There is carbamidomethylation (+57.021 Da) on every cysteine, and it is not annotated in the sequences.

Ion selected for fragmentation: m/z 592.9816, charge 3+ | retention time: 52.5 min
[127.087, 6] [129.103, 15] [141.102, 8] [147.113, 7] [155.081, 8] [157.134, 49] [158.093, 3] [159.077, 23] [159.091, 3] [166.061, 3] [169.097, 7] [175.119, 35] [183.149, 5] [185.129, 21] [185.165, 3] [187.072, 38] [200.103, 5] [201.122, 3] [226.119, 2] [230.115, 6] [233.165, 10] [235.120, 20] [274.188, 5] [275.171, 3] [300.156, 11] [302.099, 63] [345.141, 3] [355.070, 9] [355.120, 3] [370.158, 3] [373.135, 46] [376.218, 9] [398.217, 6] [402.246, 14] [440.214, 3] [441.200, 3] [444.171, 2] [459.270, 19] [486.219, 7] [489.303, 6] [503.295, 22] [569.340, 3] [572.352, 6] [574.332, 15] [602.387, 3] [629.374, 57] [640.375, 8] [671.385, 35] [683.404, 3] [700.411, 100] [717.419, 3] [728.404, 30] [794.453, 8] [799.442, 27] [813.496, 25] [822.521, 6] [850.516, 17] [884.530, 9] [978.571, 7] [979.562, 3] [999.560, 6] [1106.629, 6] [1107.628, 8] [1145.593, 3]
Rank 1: LFHPHELDADLLTGAK (0.90)
Molecular formula: C81H125N21O24
Theoretical neutral mass: 1775.9206 Da
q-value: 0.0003
Measured neutral mass: 1775.923 Da
Fragment assignments: 129.103 is y1-H2O; 147.113 is y1; 201.122 is y2-NH3; 233.165 is a2; 275.171 is y3; 376.218 is y4; 398.217 is b3; 489.303 is y5; 602.387 is y6; 717.419 is y7; 1145.593 is y11
Probably co-isolated: ALDLRAPLQAGPATGAVR/3 at m/z 593.01, with 175.119 is y1; 185.129 is b2; 274.188 is y2; 300.156 is b3; 402.246 is y4; 503.295 is y5; 569.340 is b5; 574.332 is y6; 640.375 is b6; 671.385 is y7; 728.404 is y8; 799.442 is y9; 850.516 is b8; 978.571 is b9; 1106.629 is b11

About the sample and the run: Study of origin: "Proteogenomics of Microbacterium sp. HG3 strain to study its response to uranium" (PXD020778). The sample was prepared from Microbacterium sp. Experimental condition: strain: HG3. The protein sample was treated with trypsin for digestion. The spectra were recorded on Q Exactive HF.